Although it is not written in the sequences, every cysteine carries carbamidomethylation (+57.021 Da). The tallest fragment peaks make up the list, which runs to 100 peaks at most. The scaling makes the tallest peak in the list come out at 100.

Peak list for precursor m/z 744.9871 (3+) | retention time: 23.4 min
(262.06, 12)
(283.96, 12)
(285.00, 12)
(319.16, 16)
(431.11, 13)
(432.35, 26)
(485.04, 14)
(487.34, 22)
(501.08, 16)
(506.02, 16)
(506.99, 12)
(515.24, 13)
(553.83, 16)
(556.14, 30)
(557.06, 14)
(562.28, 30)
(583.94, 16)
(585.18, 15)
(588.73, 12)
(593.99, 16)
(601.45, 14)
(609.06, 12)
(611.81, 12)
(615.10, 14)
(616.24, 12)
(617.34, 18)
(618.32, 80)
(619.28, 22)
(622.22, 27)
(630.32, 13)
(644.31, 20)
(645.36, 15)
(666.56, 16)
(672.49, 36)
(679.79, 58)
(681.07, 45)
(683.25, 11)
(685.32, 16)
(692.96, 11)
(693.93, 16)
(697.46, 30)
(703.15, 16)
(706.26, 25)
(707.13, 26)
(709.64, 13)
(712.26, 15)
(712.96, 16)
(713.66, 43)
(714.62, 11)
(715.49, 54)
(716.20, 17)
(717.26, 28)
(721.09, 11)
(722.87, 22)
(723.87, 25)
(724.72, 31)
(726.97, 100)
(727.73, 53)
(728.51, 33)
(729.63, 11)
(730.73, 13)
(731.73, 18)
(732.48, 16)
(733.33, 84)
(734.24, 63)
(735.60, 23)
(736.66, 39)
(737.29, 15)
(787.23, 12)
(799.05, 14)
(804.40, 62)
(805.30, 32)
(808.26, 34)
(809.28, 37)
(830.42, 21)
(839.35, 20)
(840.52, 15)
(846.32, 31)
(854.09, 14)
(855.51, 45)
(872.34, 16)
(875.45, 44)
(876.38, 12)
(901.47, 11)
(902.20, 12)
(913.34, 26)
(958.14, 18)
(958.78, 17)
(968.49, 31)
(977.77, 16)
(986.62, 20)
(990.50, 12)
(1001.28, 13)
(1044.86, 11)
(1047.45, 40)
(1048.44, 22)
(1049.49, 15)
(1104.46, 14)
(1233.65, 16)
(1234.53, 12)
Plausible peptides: {"SCHAVSQ[Deamidated]TQGEGDAADGEIGSR": "45%"}
Observed mass: 2231.939 Da
Ions assigned: 262.06 -> y2 | 319.16 -> y3 | 432.35 -> y4 | 588.73 -> y12++ | 593.99 -> b11++ | 617.34 -> y13++ | 618.32 -> y6 | 619.28 -> y6 13C | 622.22 -> b12++ | 679.79 -> b13++ | 681.07 -> y14++ | 715.49 -> b14++ | 731.73 -> y15++ | 733.33 -> y7 | 804.40 -> y8 | 805.30 -> y8 13C | 808.26 -> b16++ | 872.34 -> b8 | 875.45 -> y9 | 876.38 -> y9 13C | 901.47 -> b18++ | 958.14 -> b19++ | 986.62 -> b20++ | 990.50 -> y10 | 1047.45 -> y11 | 1048.44 -> y11 13C

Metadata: The sample was prepared from Mus musculus. Recorded for this sample: material: aortic arch; genotype: Ldlr knockout; medium: high-fat diet; time: 15 weeks of treatment; treatment: control antisense oligonucleotide (ASO-CT). Digestion protease: trypsin. Measured on Orbitrap Fusion Lumos (CID). Fragment tolerance: 0.5 m/z.